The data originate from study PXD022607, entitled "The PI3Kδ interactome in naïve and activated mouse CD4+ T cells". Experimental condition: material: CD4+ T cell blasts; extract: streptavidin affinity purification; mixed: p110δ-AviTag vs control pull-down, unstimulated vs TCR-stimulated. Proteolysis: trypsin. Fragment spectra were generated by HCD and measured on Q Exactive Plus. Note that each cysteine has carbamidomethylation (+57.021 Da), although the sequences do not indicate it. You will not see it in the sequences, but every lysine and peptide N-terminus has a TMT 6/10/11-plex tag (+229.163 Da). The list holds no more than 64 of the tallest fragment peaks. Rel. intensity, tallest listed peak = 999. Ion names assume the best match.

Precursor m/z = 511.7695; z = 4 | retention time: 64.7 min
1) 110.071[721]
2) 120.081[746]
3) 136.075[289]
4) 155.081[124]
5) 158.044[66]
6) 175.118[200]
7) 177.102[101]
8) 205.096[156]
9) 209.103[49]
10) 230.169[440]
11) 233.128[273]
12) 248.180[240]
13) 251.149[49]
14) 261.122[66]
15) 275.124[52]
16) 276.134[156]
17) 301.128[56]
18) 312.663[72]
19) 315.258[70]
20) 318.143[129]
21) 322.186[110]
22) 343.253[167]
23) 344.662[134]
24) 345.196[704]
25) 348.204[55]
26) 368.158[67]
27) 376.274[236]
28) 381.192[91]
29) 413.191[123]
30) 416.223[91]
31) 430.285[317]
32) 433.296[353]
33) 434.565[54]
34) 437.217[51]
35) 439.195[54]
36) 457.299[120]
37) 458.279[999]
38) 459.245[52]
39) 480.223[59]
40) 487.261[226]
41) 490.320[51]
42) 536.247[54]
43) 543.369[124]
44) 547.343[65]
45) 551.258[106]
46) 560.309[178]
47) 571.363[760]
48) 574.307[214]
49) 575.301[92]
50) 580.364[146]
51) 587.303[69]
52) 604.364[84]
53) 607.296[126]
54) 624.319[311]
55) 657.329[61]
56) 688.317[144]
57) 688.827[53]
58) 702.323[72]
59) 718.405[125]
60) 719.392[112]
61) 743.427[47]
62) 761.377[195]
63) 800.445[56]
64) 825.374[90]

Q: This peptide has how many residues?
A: 16 residues long.

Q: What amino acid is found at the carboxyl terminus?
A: Arginine, symbol R.

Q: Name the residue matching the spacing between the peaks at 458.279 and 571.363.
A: Difference 113.084, in line with leucine or isoleucine (L/I) (residue mass 113.084).

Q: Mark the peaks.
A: {"y(1)": 175.118, "y(4)": 480.223, "y(5)": 551.258, "y(5)++": 276.134, "y(6)": 688.317, "y(6)++": 344.662, "y(7)": 825.374, "y(7)++": 413.191, "y(11)++": 607.296, "y(12)++": 688.827, "b(1)": 345.196, "b(2)": 458.279, "b(3)": 571.363, "y(4)-CH4SO": 416.223, "y(5)-CH4SO": 487.261, "y(6)-CH4SO": 624.319, "y(6)-CH4SO++": 312.663, "y(7)-CH4SO": 761.377, "y(7)-CH4SO++": 381.192, "y(11)-CH4SO++": 575.301, "a(2)": 430.285, "a(3)": 543.369, "int(GF-CO)": 177.102, "int(GF)": 205.096, "int(HA)": 209.103, "int(PY-CO)": 233.128, "int(IH)": 251.149, "int(PY)": 261.122, "int(HH)": 275.124, "int(PYG)": 318.143, "int(AIH)": 322.186, "int(YGF)": 368.158, "int(YGFA)": 439.195, "int(AIHH)": 459.245, "int(PYGFA)": 536.247, "immonium H": 110.071, "immonium F": 120.081, "immonium Y": 136.075, "intact tag": 230.169}

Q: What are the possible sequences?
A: DLLPYGFAIHHAGM(+15.99)TR
Estimated confidence: firm

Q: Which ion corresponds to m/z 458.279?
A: m/z 458.279: b(2), the first 2 residues (DL), charge 1+.

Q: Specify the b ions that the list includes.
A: b1, b2 and b3.

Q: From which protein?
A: U5 small nuclear ribonucleoprotein 200 kDa helicase (Snrnp200, Q6P4T2), residues 776 to 791.